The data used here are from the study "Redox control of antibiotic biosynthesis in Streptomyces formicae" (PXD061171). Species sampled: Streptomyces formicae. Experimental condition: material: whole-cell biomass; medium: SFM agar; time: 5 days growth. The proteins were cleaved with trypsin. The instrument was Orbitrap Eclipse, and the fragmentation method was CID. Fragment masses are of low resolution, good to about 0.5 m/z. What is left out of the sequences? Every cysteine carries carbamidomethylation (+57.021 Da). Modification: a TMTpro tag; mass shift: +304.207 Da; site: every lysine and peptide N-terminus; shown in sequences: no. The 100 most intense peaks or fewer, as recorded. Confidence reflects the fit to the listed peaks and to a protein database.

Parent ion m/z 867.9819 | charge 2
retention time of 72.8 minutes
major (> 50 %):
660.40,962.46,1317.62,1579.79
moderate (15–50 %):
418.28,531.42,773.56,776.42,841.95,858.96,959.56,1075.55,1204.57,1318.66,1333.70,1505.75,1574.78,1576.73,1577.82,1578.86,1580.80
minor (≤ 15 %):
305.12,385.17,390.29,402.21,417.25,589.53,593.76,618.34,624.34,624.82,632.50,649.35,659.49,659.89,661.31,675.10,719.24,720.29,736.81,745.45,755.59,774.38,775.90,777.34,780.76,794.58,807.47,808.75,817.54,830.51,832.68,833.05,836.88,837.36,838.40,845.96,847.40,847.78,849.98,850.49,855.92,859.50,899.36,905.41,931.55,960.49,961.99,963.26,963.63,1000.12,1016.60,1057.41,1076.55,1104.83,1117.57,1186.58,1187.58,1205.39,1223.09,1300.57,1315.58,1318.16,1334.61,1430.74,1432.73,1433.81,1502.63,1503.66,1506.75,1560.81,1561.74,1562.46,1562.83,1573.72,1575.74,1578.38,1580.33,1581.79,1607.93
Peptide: ILEIGEGTSEVQR
Probability correct: 99%
PTMs: only the fixed ones; Elemental formula: C68[13C]7H128N18[15N]2O26; Monoisotopic mass: 1733.9484 Da; Share of listed intensity explained: 57%; Backbone bonds with an ion: 11 of 12; Observed mass: 1733.949 Da
Matched peaks: 385.17 is y3-NH3; 390.29 is a1; 402.21 is y3; 418.28 is b1; 531.42 is b2; 618.34 is y5; 632.50 is a3; 660.40 is b3; 661.31 is b3 iso1; 745.45 is a4; 755.59 is b4-H2O; 773.56 is b4; 774.38 is b4 iso1; 776.42 is y7; 777.34 is y7 iso1; 830.51 is b5; 858.96 is prec-H2O^2; 905.41 is y8; 931.55 is a6; 959.56 is b6; 960.49 is b6 iso1; 962.46 is y9; 1016.60 is b7; 1057.41 is y10-H2O; 1075.55 is y10; 1076.55 is y10 iso1; 1117.57 is b8; 1204.57 is y11; 1205.39 is y11 iso1; 1300.57 is y12-NH3; 1317.62 is y12; 1333.70 is b10; 1334.61 is b10 iso1; 1432.73 is b11; 1433.81 is b11 iso1; 1560.81 is b12; 1561.74 is b12 iso1